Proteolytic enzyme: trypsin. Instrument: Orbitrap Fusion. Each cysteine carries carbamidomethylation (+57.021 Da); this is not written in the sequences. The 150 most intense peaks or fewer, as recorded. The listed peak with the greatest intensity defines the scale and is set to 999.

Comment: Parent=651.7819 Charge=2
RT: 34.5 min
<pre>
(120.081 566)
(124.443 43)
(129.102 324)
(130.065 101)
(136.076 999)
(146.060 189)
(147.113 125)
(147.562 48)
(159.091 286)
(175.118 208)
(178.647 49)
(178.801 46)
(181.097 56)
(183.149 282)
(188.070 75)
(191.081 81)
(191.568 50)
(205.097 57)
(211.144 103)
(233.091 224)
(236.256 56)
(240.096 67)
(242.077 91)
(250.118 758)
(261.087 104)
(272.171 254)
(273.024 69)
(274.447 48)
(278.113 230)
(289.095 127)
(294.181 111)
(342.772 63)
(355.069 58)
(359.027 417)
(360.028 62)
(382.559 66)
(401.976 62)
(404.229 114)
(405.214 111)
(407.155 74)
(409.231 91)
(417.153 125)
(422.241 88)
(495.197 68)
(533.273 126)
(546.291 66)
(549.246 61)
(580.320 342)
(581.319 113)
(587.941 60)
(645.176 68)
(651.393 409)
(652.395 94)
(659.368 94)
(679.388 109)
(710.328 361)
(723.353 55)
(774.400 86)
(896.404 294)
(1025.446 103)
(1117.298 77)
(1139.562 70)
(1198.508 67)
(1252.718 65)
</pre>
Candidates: {"NYEWCQQFK": "99%"}
Mods: only the fixed ones | Monoisotopic mass: 1301.5499 Da | Bonds covered: 6 of 8 | Precursor neutral mass: 1301.549 Da | Residues the ladder does not order: N1-Y2, C5-Q6
Interpreted peaks:
ion	m/z
immonium F	120.081
y1-H2O	129.102
immonium Y	136.076
y1	147.113
immonium W	159.091
a2	250.118
b2-NH3	261.087
b2	278.113
int(CQ)	289.095
y2	294.181
y3-H2O	404.229
y3-NH3	405.214
b3	407.155
int(CQQ)	417.153
y3	422.241
y4-NH3	533.273
y5	710.328
y6	896.404
y7	1025.446